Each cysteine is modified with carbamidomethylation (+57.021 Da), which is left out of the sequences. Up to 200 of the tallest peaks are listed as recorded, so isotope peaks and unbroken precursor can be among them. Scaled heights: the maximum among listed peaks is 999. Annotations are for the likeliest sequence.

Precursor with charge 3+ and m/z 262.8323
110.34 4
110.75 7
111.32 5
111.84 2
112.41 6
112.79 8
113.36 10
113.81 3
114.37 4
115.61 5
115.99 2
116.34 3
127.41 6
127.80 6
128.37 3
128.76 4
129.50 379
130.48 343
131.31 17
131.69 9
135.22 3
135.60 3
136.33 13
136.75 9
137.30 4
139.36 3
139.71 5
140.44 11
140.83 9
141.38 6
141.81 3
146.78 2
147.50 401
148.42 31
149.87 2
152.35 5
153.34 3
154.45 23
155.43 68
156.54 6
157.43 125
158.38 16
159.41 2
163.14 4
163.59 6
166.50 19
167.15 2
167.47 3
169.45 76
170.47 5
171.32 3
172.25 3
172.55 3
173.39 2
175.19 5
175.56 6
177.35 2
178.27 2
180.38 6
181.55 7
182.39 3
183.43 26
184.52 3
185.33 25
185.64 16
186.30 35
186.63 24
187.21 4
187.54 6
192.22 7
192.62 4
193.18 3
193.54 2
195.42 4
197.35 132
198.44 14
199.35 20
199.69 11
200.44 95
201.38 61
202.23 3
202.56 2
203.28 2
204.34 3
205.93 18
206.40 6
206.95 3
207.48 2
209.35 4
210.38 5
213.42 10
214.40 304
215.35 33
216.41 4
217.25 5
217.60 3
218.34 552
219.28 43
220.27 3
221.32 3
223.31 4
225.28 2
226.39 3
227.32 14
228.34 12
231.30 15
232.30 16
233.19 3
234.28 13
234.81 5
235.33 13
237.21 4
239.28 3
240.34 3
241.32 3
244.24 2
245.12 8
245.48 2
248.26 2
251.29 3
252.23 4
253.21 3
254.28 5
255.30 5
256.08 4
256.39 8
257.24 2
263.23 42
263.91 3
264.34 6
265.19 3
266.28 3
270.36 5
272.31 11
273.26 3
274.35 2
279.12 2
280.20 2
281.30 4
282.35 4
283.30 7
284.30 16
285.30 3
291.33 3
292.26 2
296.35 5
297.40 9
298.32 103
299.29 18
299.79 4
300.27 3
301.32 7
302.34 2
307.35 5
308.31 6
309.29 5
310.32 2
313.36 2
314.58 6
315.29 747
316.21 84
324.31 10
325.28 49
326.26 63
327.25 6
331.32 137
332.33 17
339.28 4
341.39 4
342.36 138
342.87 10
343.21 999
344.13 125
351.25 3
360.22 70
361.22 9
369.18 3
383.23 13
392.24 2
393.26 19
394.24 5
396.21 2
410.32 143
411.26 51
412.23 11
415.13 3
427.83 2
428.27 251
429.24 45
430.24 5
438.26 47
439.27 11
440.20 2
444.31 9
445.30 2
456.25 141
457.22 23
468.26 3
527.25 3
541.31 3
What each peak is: 147.50 y_1, 186.30 a_2, 197.35 b_2-NH3, 214.40 b_2, 218.34 y_2, 315.29 a_3, 325.28 b_3-H2O, 326.26 b_3-NH3, 331.32 y_3, 343.21 b_3, 456.25 b_4, 457.22 b_4 M+1
Best hit: RGEIIAK
Estimated confidence: near certain
Molecular formula: C34H63N11O10; From protein: Heterogeneous nuclear ribonucleoprotein M (HNRNPM, P52272); Position in protein: 382-388; Species: Homo sapiens; Residues whose order the peaks leave open: R1-G2

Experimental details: The sample was taken from Homo sapiens. The digest was prepared with trypsin. Precursors were fragmented using HCD; instrument: Orbitrap Fusion Lumos. Low-resolution MS/MS; allow 0.5 m/z on fragment masses.